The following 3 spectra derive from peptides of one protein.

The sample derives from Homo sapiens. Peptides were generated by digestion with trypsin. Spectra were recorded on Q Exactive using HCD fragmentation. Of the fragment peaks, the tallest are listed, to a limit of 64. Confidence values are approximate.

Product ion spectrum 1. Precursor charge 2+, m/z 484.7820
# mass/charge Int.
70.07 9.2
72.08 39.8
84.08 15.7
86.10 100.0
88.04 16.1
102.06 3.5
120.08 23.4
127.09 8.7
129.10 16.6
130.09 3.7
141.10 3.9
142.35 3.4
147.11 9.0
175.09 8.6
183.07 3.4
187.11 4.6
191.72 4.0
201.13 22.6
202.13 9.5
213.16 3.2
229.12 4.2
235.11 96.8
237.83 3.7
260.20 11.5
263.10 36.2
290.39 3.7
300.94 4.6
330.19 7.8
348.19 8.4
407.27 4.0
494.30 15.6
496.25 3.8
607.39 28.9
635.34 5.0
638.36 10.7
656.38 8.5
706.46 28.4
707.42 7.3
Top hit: DFVLSFLK
Probability correct: 99%
Annotated peaks:
m/z 72.08: imm. V
m/z 84.08: imm. K-NH3
m/z 86.10: imm. L/I
m/z 88.04: a(1)+
m/z 120.08: imm. F
m/z 129.10: y(1)-H2O+
m/z 130.09: y(1)-NH3+
m/z 147.11: y(1)+
m/z 201.13: int. LS
m/z 213.16: int. VL
m/z 235.11: a(2)+
m/z 260.20: y(2)+
m/z 263.10: b(2)+
m/z 330.19: int. LSF-H2O
m/z 348.19: int. LSF
m/z 407.27: y(3)+
m/z 494.30: y(4)+
m/z 607.39: y(5)+
m/z 706.46: y(6)+

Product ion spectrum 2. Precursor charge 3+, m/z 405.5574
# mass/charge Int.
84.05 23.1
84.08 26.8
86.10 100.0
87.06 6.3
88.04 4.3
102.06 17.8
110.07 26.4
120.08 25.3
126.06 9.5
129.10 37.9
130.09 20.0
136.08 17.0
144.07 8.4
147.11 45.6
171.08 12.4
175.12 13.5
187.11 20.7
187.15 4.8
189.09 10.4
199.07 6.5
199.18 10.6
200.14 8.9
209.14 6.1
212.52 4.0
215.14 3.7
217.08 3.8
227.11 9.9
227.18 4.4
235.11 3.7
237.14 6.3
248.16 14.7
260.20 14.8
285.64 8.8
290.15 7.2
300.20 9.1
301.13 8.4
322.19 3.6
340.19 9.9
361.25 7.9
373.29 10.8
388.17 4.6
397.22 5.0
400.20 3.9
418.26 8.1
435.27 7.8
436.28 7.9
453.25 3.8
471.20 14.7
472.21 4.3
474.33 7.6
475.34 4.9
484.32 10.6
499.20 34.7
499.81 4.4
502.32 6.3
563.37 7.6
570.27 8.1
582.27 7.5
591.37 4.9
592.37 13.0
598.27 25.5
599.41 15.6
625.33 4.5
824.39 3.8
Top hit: ESYHVPELIK
Probability correct: 99%
Annotated peaks:
m/z 84.05: imm. E-H2O
m/z 84.08: imm. K-NH3
m/z 86.10: imm. L/I
m/z 102.06: a(1)+
m/z 110.07: imm. H
m/z 129.10: y(1)-H2O+
m/z 130.09: y(1)-NH3+
m/z 136.08: imm. Y
m/z 147.11: y(1)+
m/z 187.15: y(3)++
m/z 189.09: a(2)+
m/z 199.07: b(2)-H2O+
m/z 199.18: int. LI-CO
m/z 209.14: int. HV-CO
m/z 217.08: b(2)+
m/z 227.11: int. PE
m/z 227.18: int. LI
m/z 237.14: int. HV
m/z 260.20: y(2)+
m/z 300.20: y(5)++
m/z 301.13: int. YH
m/z 340.19: int. PEL
m/z 373.29: y(3)+
m/z 388.17: int. SYH
m/z 400.20: int. YHV
m/z 418.26: y(7)++
m/z 484.32: y(4)-H2O+
m/z 499.20: b(4)-H2O+
m/z 502.32: y(4)+
m/z 598.27: b(5)-H2O+

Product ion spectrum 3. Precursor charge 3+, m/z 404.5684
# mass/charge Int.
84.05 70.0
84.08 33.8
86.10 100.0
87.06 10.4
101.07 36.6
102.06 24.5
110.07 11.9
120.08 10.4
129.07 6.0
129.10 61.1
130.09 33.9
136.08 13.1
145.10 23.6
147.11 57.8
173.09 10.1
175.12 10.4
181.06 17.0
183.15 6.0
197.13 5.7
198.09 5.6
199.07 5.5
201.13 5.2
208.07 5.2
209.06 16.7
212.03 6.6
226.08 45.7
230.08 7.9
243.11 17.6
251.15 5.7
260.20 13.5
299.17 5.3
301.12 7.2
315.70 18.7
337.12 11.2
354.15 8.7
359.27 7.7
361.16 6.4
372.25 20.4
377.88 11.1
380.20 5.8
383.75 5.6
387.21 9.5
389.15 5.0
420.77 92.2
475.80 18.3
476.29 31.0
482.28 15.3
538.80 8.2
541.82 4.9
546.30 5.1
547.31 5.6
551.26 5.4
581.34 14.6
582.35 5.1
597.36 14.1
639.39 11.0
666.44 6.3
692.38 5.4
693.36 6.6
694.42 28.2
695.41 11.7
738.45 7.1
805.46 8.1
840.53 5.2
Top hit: ENQPIRDVLK
Probability correct: 99%
Annotated peaks:
m/z 84.05: imm. E-H2O
m/z 84.08: imm. K-NH3
m/z 86.10: imm. L/I
m/z 87.06: imm. N
m/z 101.07: imm. Q
m/z 102.06: a(1)+
m/z 129.10: y(1)-H2O+
m/z 130.09: y(1)-NH3+
m/z 147.11: y(1)+
m/z 226.08: b(2)-H2O+
m/z 243.11: int. NQ
m/z 260.20: y(2)+
m/z 315.70: y(5)++
m/z 354.15: b(3)-H2O+
m/z 359.27: y(3)+
m/z 420.77: y(7)++
m/z 475.80: y(8)-H2O++
m/z 476.29: y(8)-NH3++
m/z 482.28: int. PIRD
m/z 541.82: y(9)++
m/z 840.53: y(7)+

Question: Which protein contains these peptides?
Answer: Leucine-rich PPR motif-containing protein, mitochondrial (LRPPRC, P42704).

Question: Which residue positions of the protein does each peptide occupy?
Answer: DFVLSFLK (522-529), ESYHVPELIK (631-640), ENQPIRDVLK (674-683).

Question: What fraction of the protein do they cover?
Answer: Together they cover 28 out of 1394 residues (2%).